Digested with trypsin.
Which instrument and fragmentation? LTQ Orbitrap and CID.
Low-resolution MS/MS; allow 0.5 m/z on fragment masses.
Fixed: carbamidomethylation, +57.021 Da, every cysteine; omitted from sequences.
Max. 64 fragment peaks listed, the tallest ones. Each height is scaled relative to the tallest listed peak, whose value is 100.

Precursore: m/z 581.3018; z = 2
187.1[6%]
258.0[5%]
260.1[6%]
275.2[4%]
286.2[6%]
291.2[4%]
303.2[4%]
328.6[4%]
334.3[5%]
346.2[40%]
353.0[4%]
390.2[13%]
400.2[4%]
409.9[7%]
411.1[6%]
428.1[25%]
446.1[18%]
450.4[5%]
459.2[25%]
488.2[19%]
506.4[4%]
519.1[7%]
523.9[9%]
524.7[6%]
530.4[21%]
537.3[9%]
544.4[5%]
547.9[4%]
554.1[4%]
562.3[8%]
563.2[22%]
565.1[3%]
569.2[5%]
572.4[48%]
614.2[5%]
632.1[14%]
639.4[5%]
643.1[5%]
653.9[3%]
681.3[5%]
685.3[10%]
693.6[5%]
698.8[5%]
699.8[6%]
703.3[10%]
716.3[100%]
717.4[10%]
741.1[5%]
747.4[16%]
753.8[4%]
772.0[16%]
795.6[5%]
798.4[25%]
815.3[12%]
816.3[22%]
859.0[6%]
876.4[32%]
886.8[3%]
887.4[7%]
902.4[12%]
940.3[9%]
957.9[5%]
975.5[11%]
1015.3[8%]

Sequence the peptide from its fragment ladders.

Precursor m/z 581.3018 at 2+ works out to 1160.589 Da neutral mass.

y-ion series, C-terminus onward, starting at 19.018 (water plus a proton):
y2 275.2: +256.2 = possibly K/Q + K/Q
y3 346.2: +71.0 = A
y4 459.2: +113.0 = L/I
y5 530.4: +71.2 = A
y6 716.3: +185.9 = W
y7 815.3: +99.0 = V
y8 902.4: +87.1 = S
From the last y ion to the intact peptide (MH+): 259.2 = tentatively C(+57.02) + V, or K/Q + M, order unknown

Stepping through the b ions from the N-terminus, beginning from a proton (1.007):
b ion 446.1: +445.1 = an unread stretch
b ion 632.1: +186.0 = W
b ion 703.3: +71.2 = A
b ion 816.3: +113.0 = L/I
b ion 887.4: +71.1 = A
b ion 1015.3: +127.9 = K/Q
MH+ minus water minus the last b ion: 128.3 = K/Q

Partial sequence: <259.2>SVWALA(K/Q)(K/Q). Read L as L or I.

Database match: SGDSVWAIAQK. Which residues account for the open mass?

SGD weighs 259.080, for the gap of 259.2.
Whole peptide: calculated 1160.583 Da, measured 1160.589.

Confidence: almost certain
Fragment annotation: 716.3: y6, 572.4: precursor-H2O++, 346.2: y3, 428.1: b5-H2O, 798.4: y7-NH3, 459.2: y4, 816.3: b8, 530.4: y5, 446.1: b5, 632.1: b6, 815.3: y7, 902.4: y8, 717.4: y6 isotope, 703.3: b7, 1015.3: b10, 887.4: b9, 614.2: b6-H2O, 258.0: y2-NH3, 275.2: y2